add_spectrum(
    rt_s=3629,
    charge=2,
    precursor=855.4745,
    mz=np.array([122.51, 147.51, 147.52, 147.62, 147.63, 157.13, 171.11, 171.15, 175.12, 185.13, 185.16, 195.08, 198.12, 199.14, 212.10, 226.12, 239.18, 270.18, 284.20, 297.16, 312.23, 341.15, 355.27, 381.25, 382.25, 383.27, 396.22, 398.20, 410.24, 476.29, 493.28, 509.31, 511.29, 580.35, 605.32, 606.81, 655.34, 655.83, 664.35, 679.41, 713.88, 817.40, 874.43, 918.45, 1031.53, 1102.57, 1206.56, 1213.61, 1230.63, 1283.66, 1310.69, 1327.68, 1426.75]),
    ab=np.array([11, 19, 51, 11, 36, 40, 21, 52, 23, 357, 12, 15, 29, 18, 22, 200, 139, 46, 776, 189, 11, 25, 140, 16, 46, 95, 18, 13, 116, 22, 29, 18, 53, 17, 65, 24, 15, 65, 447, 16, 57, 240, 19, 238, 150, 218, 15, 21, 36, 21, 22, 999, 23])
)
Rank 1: IAVVPQAITPDEVTTR, 99%
Molecular formula: C75H128N20O25
Calculated monoisotopic mass: 1708.9359 Da
Precursor mass error: -0.9 ppm
Matched intensity: 89%
Taxon: Paracoccus denitrificans
Annotated peaks:
157.13 → a2
171.11 → internal AV
171.15 → internal VV-CO
175.12 → y1
185.13 → b2
198.12 → internal PQ-CO
199.14 → internal VV
226.12 → internal PQ
270.18 → internal AVV
284.20 → b3
297.16 → internal PQA
355.27 → a4
383.27 → b4
396.22 → internal VPQA
410.24 → internal PQAI
476.29 → y4
511.29 → internal PQAIT
605.32 → y5
606.81 → y11-H2O++
655.34 → y12-H2O++
655.83 → y12-NH3++
664.35 → y12++
679.41 → b7
713.88 → y13++
817.40 → y7
918.45 → y8
1031.53 → y9
1102.57 → y10
1213.61 → y11-NH3
1230.63 → y11
1327.68 → y12
1426.75 → y13

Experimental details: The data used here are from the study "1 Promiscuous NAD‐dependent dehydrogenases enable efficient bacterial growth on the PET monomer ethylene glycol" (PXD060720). Sample source (organism): Paracoccus denitrificans SD1. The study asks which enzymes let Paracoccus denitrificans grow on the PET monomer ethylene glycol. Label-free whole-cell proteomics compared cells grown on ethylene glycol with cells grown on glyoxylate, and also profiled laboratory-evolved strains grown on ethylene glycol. Sample conditions: material: cells. Proteins were digested with trypsin. The instrument in this experiment was Orbitrap Exploris 480; ions were fragmented by HCD.